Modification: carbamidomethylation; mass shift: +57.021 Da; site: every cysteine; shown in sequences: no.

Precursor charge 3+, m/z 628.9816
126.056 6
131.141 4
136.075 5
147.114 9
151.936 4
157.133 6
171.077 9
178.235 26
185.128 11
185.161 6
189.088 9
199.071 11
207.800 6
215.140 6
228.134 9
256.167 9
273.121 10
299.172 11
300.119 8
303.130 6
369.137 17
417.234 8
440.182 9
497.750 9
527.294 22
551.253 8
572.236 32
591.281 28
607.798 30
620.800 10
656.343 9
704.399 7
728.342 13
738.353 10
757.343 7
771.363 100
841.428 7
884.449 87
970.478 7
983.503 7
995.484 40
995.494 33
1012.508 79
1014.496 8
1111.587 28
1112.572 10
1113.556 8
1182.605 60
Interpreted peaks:
147.114 y1
527.294 y5
656.343 y6
771.363 y7
884.449 y8
1012.508 y9
1111.587 y10
1182.605 y11
995.484 y9-NH3
497.750 y9-H2O++
199.071 b2-H2O
300.119 b3-H2O
572.236 b6-H2O
757.343 b8-NH3
189.088 a2
157.133 int(AL-CO)
185.128 int(AL)
228.134 int(VQ)
256.167 int(ALA)
273.121 int(SNA)
299.172 int(NAL)
303.130 int(TSN)
Possible sequences:
  ESTSNALAVQLDESGHVK (0.90)
Modified residues: none; Monoisotopic mass: 1883.9225 Da; Intensity explained: 66%; Bonds covered: 8 of 17; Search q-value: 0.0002; Protein: Puff-specific protein Bx42 (LOC113507589, A0A7E5X0L7); Observed mass: 1883.923 Da; Residues whose order the peaks leave open: E1-L7, S14-V17

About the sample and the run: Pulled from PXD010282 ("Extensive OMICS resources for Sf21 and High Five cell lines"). Species in the dataset: Spodoptera frugiperda and Trichoplusia ni. Sample details: strain: High Five; material: cells; extract: tryptic peptides, high pH reversed-phase prefractionated; method: MaxQuant Andromeda peak list, HCD FTMS. Proteolysis: trypsin. Where isotope peaks gave a fragment's charge, it was converted to its singly charged m/z.